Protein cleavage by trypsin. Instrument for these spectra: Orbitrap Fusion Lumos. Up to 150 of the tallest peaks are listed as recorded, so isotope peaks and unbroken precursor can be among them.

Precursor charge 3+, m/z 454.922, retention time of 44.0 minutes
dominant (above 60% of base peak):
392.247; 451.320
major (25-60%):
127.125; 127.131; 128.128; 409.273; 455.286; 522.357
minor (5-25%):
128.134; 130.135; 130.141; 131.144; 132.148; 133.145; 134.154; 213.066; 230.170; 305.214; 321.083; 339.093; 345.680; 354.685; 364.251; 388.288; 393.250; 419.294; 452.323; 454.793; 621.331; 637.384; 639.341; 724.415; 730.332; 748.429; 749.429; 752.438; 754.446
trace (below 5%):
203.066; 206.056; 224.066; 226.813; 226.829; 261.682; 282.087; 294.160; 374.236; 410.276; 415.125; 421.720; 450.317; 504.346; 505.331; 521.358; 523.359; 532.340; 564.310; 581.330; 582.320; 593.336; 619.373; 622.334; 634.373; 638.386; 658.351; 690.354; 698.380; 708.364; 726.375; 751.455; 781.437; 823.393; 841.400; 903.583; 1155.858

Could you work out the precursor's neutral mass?
1361.744 Da, where the mass equals 3 times (m/z − 1.00728).

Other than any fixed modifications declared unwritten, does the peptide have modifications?
Yes. The peptide carries the following: a TMTpro tag on the N-terminus, oxidation to kynurenine on W2 and a TMTpro tag on K7.

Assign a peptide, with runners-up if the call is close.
{"(tmtpro)-SW(kyn)GSDAK(tmtpro)": "90%"}

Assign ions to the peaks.
| m/z | ion |
|---|---|
| 451.320 | y1 |
| 522.357 | y2 |
| 261.682 | y2++ |
| 637.384 | y3 |
| 724.415 | y4 |
| 781.437 | y5 |
| 392.247 | b1 |
| 582.320 | b2 |
| 639.341 | b3 |
| 726.375 | b4 |
| 841.400 | b5 |
| 504.346 | y2-H2O |
| 505.331 | y2-NH3 |
| 619.373 | y3-H2O |
| 564.310 | b2-H2O |
| 621.331 | b3-H2O |
| 708.364 | b4-H2O |
| 823.393 | b5-H2O |
| 364.251 | a1 |
| 698.380 | a4 |
| 203.066 | internal SD |
| 305.214 | cleaved tag |
| 127.125 | reporter ion |
| 127.131 | reporter ion |
| 128.128 | reporter ion |
| 128.134 | reporter ion |
| 130.135 | reporter ion |
| 130.141 | reporter ion |
| 131.144 | reporter ion |
| 132.148 | reporter ion |
| 133.145 | reporter ion |
| 134.154 | reporter ion |
| 393.250 | b1 isotope |
| 452.323 | y1 isotope |
| 523.359 | y2 isotope |
| 622.334 | b3-H2O isotope |
| 638.386 | y3 isotope |

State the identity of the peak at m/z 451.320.
The signal at m/z 451.320 is annotated y1: the last residue (K), charge 1+.

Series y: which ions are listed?
y1, y2, y3, y4 and y5.

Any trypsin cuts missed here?
No.

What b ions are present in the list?
b1, b2, b3, b4 and b5.